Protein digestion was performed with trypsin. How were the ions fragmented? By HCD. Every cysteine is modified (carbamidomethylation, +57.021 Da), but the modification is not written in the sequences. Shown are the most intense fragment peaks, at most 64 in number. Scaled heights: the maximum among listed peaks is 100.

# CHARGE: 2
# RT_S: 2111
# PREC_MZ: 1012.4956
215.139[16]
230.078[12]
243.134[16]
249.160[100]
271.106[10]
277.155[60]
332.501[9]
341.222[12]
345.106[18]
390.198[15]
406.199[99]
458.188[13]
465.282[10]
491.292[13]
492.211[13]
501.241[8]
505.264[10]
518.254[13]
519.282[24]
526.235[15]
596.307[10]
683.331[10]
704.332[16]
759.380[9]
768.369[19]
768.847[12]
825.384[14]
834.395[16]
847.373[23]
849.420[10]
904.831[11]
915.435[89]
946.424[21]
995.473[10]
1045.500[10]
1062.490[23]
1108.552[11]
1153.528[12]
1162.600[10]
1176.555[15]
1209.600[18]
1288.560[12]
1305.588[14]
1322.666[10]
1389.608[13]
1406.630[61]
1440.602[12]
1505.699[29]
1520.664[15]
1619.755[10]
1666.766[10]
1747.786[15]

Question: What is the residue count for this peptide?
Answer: Residues: 16.

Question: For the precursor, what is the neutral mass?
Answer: 2022.977 Da [(m/z − 1.00728) × 2].

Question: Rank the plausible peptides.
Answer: YIEIVTENFPNWQNKE [0.99]

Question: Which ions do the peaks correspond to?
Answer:
390.198  y3+
518.254  y4+
704.332  y5+
915.435  y7+
1062.490  y8+
1176.555  y9+
1305.588  y10+
1406.630  y11+
1505.699  y12+
277.155  b2+
406.199  b3+
519.282  b4+
1288.560  y10-NH3+
1389.608  y11-NH3+
249.160  a2+
215.139  IE-CO internal
243.134  IE internal
492.211  TENF internal

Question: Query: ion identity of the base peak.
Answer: The ion a2+ accounts for m/z 249.160: the first 2 residues (YI), charge 1+, minus CO.

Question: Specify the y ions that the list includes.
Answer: y3, y4, y5, y7, y8, y9, y10, y11 and y12.